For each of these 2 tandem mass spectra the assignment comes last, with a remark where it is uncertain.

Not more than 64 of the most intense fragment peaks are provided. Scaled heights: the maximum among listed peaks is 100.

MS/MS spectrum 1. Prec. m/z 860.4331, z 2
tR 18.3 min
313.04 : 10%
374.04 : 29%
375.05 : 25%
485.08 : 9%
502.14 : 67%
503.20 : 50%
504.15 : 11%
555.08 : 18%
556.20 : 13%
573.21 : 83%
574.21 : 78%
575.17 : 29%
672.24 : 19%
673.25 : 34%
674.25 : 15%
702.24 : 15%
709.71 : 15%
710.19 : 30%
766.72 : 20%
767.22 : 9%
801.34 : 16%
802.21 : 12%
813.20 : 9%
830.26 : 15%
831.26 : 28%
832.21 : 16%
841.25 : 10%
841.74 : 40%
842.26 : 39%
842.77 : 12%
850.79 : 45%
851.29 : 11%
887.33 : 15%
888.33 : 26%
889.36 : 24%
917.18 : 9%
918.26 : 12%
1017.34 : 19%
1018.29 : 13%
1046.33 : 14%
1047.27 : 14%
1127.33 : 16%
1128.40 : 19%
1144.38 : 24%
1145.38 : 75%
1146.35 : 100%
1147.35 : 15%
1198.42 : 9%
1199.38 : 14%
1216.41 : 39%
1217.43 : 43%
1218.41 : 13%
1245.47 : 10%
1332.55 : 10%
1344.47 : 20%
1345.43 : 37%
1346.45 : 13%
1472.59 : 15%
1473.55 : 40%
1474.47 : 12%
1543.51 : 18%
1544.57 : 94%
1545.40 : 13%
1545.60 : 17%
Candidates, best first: {"M(+15.99)VQAGAEKDAQSISLR": "85%"}
Assignments:
375.05	y3 or b3
485.08	b5-H2O
573.21	b11^2+
575.17	y5
673.25	y13^2+ or b13^2+
813.20	b8-H2O
831.26	b8
832.21	b8 M+1
851.29	precursor-H2O^2+
918.26	a9
1017.34	b10 or y9
1127.33	b11-H2O
1128.40	y10-H2O or b11-NH3
1145.38	b11
1146.35	y10
1147.35	y10 M+1
1217.43	y11
1218.41	y11 M+1
1345.43	b13 or y13
1473.55	y14
1474.47	y14 M+1

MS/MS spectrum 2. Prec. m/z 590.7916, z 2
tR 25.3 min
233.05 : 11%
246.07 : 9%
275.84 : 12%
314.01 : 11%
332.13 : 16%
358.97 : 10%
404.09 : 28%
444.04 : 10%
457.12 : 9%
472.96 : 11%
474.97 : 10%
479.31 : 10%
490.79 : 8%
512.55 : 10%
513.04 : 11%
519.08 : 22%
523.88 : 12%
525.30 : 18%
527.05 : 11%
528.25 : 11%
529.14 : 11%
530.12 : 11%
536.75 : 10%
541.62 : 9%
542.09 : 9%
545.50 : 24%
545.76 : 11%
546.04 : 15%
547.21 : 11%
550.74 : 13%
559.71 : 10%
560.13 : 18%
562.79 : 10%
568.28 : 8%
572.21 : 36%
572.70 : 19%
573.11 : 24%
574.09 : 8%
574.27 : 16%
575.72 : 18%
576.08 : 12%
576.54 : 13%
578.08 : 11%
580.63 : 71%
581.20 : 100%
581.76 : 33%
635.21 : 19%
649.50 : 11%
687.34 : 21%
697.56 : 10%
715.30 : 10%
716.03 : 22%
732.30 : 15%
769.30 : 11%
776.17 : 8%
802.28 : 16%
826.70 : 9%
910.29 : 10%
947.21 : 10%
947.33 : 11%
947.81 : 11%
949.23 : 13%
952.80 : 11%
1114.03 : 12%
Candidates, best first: no reliable match

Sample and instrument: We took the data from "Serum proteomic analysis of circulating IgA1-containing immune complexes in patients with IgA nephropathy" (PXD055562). The sample was taken from Homo sapiens. Proteins were cut into peptides with trypsin. These are CID spectra acquired on LTQ Orbitrap Velos. Fragment masses are of low resolution, good to about 0.5 m/z.